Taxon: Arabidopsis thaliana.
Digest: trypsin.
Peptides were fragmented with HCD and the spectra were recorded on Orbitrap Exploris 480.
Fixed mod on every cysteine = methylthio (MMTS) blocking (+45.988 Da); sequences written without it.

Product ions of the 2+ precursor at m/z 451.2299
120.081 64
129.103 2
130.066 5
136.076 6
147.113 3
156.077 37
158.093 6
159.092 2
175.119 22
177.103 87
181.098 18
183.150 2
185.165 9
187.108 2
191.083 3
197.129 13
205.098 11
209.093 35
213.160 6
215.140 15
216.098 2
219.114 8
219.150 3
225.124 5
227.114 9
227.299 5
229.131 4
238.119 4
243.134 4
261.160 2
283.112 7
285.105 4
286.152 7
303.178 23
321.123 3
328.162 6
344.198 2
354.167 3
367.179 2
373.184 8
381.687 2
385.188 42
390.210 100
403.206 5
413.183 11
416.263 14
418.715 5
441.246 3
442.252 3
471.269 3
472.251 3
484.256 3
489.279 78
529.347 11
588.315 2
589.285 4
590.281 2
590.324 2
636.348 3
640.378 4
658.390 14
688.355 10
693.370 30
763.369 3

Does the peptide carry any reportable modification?
Yes. Mods: cyclisation to pyroglutamate on the N-terminus.

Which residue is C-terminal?
It is arginine (R).

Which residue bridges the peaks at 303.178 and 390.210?
The spacing of 87.032 matches serine (S), whose residue mass is 87.032.

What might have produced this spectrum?
(-17.03)-QPGFVSGAR [0.99]

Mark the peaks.
y1 175.119; y3 303.178; y4 390.210; y5 489.279; y6 636.348; y7 693.370; b2 209.093; b4 413.183; y1-17 158.093; y2-17 229.131; y3-17 286.152; y4-17 373.184; y5-18 471.269; y5-17 472.251; b2-18 191.083; a2 181.098; a3 238.119; a4 385.188; int(GF-28) 177.103; int(VS) 187.108; int(GF) 205.098; int(SGA) 216.098; immonium F 120.081